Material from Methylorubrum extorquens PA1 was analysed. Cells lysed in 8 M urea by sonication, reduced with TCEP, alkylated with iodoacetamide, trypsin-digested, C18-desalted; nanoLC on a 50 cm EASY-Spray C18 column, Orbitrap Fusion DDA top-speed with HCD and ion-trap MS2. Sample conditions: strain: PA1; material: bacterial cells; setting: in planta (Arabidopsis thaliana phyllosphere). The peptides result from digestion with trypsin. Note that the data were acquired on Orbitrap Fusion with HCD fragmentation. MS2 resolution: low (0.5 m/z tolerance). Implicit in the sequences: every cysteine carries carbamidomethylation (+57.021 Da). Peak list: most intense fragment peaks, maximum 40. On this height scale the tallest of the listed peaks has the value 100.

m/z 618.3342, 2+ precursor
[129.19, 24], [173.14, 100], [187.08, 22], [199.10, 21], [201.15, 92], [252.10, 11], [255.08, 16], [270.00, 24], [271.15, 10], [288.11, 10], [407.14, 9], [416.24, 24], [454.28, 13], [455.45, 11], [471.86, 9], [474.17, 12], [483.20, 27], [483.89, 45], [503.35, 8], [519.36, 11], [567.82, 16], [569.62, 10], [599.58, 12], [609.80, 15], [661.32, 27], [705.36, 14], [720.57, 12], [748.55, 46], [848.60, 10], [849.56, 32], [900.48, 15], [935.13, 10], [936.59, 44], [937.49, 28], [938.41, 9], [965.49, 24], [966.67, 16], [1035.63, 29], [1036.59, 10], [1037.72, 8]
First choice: TVVSTSGTTNIR
ID confidence: near certain
Next best: n/a
Modified residues: none; Formula: C50H90N16O20; Calculated mass: 1234.6517 Da; Explained intensity: 49%; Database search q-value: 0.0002; Observed mass: 1234.654 Da; Stretches of unproven order: G7-T8, T9-R12
Marked peaks: {"503.35": "y4", "661.32": "y6", "748.55": "y7", "849.56": "y8", "936.59": "y9", "1035.63": "y10", "567.82": "y11++", "201.15": "b2", "173.14": "a2", "937.49": "y9 13C", "1036.59": "y10 13C"}